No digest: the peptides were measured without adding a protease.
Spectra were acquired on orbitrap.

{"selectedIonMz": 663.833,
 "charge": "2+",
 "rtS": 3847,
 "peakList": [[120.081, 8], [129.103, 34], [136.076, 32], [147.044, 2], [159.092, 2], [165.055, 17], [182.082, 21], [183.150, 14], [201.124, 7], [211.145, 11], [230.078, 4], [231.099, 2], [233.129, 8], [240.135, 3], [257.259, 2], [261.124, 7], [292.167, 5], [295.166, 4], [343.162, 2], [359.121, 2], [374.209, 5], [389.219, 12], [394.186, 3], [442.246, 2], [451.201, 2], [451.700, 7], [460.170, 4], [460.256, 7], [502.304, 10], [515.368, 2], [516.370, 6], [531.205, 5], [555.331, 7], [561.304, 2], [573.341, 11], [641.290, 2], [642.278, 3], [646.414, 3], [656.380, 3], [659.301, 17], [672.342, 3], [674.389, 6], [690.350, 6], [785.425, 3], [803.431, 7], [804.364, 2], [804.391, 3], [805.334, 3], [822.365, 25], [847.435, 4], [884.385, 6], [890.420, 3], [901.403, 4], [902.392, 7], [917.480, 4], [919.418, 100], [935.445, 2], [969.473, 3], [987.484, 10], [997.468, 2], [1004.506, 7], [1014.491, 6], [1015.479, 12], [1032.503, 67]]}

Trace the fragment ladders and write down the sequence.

The precursor has m/z 663.833 and charge 2+, which gives a neutral mass of 1325.651 Da.

b series read N-terminus first; origin at a proton (1.007):
b2 211.145: +210.138 = possibly L/I + P
b3 374.209: +163.064 = Y
b4 502.304: +128.095 = K
b5 573.341: +71.037 = A
b6 674.389: +101.048 = T
b7 803.431: +129.042 = E
b8 917.480: +114.049 = N
b9 1032.503: +115.023 = D
(MH+ - H2O) less the final b ion: 276.15 = possibly L/I + Y

Result: [210.138]YKATEND[276.15], incomplete where a mass is shown.

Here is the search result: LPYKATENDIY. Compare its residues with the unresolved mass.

The gap of 210.138 is LP, calculated 210.137.
The gap of 276.15 is IY, calculated 276.147.
Peptide mass: 1325.650 Da (calculated).

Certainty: 99%
Ions assigned: immonium Y 136.076 | y_1 182.082 | a_2 183.150 | b_2 211.145 | y_2 295.166 | internal-NDI 343.162 | internal-END 359.121 | b_3 374.209 | internal-PYK 389.219 | internal-TEND 460.170 | internal-PYKA 460.256 | b_4 502.304 | b_5-H2O 555.331 | internal-PYKAT 561.304 | b_5 573.341 | b_6-H2O 656.380 | b_6 674.389 | internal-PYKATE 690.350 | b_7-H2O 785.425 | b_7 803.431 | b_8 917.480 | y_8-H2O 935.445 | a_9 1004.506 | b_9-H2O 1014.491 | b_9-NH3 1015.479 | b_9 1032.503